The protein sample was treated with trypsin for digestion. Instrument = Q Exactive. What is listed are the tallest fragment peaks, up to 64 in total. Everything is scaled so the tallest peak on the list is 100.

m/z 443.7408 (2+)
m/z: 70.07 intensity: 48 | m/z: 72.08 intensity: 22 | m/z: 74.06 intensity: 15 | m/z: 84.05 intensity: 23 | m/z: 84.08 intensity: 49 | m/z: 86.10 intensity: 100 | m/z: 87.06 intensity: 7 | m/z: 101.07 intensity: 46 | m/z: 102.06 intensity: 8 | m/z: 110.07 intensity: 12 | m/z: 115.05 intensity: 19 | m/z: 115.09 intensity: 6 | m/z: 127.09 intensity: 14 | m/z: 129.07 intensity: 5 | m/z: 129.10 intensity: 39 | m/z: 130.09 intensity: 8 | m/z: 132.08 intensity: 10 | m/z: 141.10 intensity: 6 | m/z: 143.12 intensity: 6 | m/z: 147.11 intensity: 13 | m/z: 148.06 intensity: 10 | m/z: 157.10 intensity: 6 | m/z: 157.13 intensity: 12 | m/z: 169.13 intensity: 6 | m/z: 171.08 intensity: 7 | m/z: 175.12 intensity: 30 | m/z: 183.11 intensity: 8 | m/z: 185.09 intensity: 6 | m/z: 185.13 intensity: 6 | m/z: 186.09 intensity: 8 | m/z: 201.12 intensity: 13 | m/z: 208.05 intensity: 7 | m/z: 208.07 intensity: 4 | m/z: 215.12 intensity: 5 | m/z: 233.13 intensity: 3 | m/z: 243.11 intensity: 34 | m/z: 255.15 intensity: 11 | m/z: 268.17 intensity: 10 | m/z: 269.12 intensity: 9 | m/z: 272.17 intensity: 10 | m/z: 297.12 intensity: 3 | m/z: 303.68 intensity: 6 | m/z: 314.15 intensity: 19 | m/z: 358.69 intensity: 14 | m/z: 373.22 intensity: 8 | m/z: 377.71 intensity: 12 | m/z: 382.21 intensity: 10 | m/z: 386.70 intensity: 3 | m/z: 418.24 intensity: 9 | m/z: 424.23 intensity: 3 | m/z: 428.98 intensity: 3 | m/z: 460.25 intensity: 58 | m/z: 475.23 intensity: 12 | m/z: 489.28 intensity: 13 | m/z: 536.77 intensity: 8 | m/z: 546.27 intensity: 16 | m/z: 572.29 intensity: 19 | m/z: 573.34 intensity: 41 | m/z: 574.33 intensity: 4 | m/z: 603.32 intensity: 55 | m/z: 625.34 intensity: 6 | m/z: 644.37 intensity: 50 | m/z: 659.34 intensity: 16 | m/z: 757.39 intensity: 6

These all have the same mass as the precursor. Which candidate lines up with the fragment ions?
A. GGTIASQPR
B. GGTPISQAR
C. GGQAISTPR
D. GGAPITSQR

C
Matched ions (b and y): 3 for A, 3 for B, 9 for C and 3 for D.

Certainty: 0.99
Peak assignments:
mz,ion
70.07,imm. P
74.06,imm. T
84.05,imm. Q-17
86.10,imm. L/I
87.06,a2
101.07,imm. Q
115.05,b2
157.13,internal AI-28
175.12,y1
183.11,internal IS-18
185.13,internal AI
186.09,internal GQ
201.12,internal IS
215.12,a3
243.11,b3
255.15,y2-17
272.17,y2
297.12,b4-17
314.15,b4
373.22,y3
377.71,y7-18^2+
460.25,y4
573.34,y5
644.37,y6